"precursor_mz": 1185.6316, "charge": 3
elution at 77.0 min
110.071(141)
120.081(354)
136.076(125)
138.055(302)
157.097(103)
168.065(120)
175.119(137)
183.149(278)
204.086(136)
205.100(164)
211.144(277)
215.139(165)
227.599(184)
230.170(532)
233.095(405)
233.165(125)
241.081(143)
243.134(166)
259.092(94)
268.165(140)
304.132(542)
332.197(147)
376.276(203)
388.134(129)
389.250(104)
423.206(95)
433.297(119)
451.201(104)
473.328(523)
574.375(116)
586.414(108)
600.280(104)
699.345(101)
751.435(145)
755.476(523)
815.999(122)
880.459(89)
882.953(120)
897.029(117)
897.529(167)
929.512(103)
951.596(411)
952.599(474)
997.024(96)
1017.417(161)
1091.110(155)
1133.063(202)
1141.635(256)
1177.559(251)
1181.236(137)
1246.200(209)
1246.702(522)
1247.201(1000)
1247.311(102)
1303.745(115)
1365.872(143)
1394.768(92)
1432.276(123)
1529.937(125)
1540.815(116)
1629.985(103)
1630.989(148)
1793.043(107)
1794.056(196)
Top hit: TMAFLEEELPITAC(cam)GVYTYGK(tmt)PVPGLVTLR
Certainty: very likely
Other candidates: none found
Mods: carbamidomethylation on C14 and a TMT 6/10/11-plex tag on K21
Molecular formula: C160[13C]4H261N36[15N]O46S2
Calculated monoisotopic mass: 3553.8767 Da
Precursor mass error: -1.1 ppm
Bonds covered: 11 of 29
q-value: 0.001
Protein match: Pregnancy zone protein (Pzp, Q61838)
Residues: 236-265
Protein's organism: Mus musculus
Measured neutral mass: 3553.873 Da
Order not shown by the fragments: T1-M2, L5-L9, P10-V16, T18-Y19, G20-K21, P22-V23, P24-V27, T28-L29
Marked peaks: {"imm. F": 120.081, "imm. Y": 136.076, "y1": 175.119, "a2": 205.100, "whole tag": 230.170, "b2": 233.095, "internal-PGL": 268.165, "b3": 304.132, "internal-AFL": 332.197, "internal-EEE": 388.134, "y3": 389.250, "a4": 423.206, "b4": 451.201, "internal-PITAC(cam)G": 600.280, "y7": 755.476, "y14^2+": 897.029, "y14^2+ isotope": 897.529, "y9": 951.596, "y9 isotope": 952.599, "y21^2+": 1246.200, "y21^2+ isotope": 1246.702, "y21^2+ 2nd isotope": 1247.201, "y11": 1365.872, "y13": 1629.985, "y13 isotope": 1630.989, "y14": 1793.043, "y14 isotope": 1794.056}

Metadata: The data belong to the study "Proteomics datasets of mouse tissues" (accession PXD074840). The biological source of the sample is Mus musculus. The sample: strain: C57BL/6N; sex: male and female mixed in TMT set. The proteins had been digested by trypsin. Setup: Orbitrap Exploris 240, HCD.